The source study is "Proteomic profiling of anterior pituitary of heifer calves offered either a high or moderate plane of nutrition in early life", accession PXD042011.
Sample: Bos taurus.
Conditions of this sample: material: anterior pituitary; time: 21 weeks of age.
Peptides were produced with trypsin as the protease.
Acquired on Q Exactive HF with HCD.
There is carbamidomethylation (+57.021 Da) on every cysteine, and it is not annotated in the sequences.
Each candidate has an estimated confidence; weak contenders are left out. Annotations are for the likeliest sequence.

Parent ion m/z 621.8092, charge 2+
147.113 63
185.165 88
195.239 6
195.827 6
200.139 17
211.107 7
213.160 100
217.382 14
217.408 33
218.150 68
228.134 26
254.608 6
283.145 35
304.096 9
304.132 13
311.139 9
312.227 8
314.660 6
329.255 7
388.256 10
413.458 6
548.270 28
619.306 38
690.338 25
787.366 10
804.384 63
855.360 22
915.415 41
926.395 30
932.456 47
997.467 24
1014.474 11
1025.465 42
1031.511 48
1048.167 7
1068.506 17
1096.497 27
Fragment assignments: y1 +K 147.11, y2 +A 218.15, y4 +AV 388.26, b2 +YF 311.14, b7 855.36, b8 +A 926.40, b9 +V 1025.47, b10 +A 1096.50, y2-H2O 200.14, a2 283.15, a9 997.47, a10 1068.51
Hits:
* YFSERGDAVAK: 98%
Mods: none
Calculated monoisotopic mass: 1241.6041 Da
Error: -0.2 ppm
Share of listed intensity explained: 36%
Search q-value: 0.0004
Protein match: Proteasome activator complex subunit 2 (PSME2, Q5E9G3)
Protein positions: 167-177
Species: Bos taurus
Neutral mass: 1241.604 Da
Looks chimeric with: VLVQNAAGSQEK (2+), giving b2 213.16, b3 312.23, y5 548.27, y6 619.31, y7 690.34, y8 804.38, y10 1031.51